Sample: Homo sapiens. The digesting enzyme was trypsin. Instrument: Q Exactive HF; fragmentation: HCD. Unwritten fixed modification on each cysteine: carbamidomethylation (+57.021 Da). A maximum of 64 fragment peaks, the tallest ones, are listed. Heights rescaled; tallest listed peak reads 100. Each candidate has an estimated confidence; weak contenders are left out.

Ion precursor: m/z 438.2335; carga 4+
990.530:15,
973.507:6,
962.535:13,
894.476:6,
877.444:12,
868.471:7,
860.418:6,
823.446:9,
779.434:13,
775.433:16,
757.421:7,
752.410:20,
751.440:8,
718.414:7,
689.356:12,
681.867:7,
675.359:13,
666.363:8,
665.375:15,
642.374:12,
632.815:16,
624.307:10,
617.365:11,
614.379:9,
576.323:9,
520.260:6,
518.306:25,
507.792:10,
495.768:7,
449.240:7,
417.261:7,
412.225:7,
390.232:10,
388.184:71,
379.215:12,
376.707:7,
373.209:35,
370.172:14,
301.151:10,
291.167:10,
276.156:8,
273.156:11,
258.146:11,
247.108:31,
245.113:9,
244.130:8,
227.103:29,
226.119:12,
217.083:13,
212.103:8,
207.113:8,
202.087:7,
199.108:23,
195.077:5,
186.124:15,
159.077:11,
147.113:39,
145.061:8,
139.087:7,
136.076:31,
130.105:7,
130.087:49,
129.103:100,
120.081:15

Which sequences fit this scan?
SGKDPNHFRPAGLPEK
Reliability: probable
Lower-ranked matches: -

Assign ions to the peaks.
imm(F) = 120.081, y1-18 = 129.103, y1-17 = 130.087, y1-18 isotope = 130.105, b2 = 145.061, y1 = 147.113, PAG internal = 226.119, y2-18 = 258.146, b3 = 273.156, y2 = 276.156, GKD internal = 301.151, b4-18 = 370.172, y3 = 373.209, b4 = 388.184, y9^2 = 507.792, b9^2 = 520.260, y10^2 = 576.323, b12-17^2 = 624.307, b12^2 = 632.815, y12^2 = 681.867, b13^2 = 689.356

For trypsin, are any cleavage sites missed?
Missed cleavage count: 1; located after K3.

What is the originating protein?
Serum amyloid A-1 protein (SAA1, P0DJI8), residues 106 to 121.

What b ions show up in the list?
b2, b3, b4, b9, b12 and b13.